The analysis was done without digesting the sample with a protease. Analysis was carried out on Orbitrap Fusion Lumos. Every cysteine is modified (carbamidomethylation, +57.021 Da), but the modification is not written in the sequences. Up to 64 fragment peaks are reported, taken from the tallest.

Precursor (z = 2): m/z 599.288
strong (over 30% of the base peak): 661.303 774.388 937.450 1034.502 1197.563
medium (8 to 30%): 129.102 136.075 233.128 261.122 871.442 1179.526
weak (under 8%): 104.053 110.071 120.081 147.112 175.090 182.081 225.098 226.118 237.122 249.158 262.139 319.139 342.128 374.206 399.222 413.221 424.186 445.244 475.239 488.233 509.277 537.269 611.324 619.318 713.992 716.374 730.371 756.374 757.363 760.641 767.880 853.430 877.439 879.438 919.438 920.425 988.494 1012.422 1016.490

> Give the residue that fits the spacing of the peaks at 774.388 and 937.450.
The spacing of 163.062 matches tyrosine (Y), whose residue mass is 163.063.

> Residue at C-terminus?
Tyrosine, written Y.

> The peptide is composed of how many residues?
Number of residues: 9.

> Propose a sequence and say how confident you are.
YPYLADRHY (confident)

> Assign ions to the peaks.
y(8) = 1034.502 | y(7) = 937.450 | y(6) = 774.388 | parent = 1197.563 | y(5) = 661.303 | imm(Y) = 136.075 | a(2) = 233.128 | b(2) = 261.122 | b(8) = 1016.490 | y(3) = 475.239 | b(3) = 424.186 | a(8) = 988.494 | int PYL = 374.206 | b(4) = 537.269 | y(7)-NH3 = 920.425 | imm(H) = 110.071 | y(6)-H2O = 756.374 | y(1) = 182.081 | b(7) = 879.438 | a(4) = 509.277 | y(2) = 319.139 | y(6)-NH3 = 757.363 | int PYLADR = 716.374 | y(7)-H2O = 919.438 | int PYLA = 445.244